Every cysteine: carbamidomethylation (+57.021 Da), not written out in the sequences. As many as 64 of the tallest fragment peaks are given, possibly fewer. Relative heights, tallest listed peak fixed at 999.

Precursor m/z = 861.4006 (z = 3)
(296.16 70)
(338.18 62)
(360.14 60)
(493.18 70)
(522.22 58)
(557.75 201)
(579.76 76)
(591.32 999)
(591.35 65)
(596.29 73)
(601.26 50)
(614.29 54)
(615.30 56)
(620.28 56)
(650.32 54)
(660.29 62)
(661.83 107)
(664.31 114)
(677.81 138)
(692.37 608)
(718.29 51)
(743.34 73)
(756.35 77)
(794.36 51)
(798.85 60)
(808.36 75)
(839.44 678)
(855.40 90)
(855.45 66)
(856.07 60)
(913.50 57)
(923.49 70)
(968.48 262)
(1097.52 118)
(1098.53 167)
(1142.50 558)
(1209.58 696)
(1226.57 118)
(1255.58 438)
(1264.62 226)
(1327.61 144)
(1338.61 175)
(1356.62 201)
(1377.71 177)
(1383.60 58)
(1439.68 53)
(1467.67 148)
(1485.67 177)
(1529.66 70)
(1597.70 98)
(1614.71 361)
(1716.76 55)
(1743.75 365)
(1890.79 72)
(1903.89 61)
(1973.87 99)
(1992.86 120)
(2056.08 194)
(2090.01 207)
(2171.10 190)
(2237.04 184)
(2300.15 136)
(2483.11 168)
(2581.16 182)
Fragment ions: y2 = 338.18, y5 = 591.32, y5++ = 296.16, y6 = 692.37, y7 = 839.44, y8 = 968.48, y9 = 1097.52, y10 = 1226.57, y11 = 1327.61, y11++ = 664.31, y18 = 2090.01, y19 = 2237.04, y21 = 2483.11, b4 = 493.18, b10 = 1142.50, b11 = 1255.58, b12 = 1356.62, b13 = 1485.67, b13++ = 743.34, b14 = 1614.71, b15 = 1743.75, b12-H2O = 1338.61, b13-H2O = 1467.67, b14-NH3 = 1597.70, b14-H2O++ = 798.85, b17-H2O = 1973.87, precursor-H2O+++ = 855.40, TEE internal = 360.14
Putative peptide: VDMM(ox)GEVHNLITEEEFTPGVYR (more likely than not, 75%) or VDM(ox)MGEVHNLITEEEFTPGVYR (less likely, 25%)

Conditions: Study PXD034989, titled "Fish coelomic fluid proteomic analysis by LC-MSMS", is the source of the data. The peptides come from proteins digested with trypsin. The measurements were made on timsTOF Pro.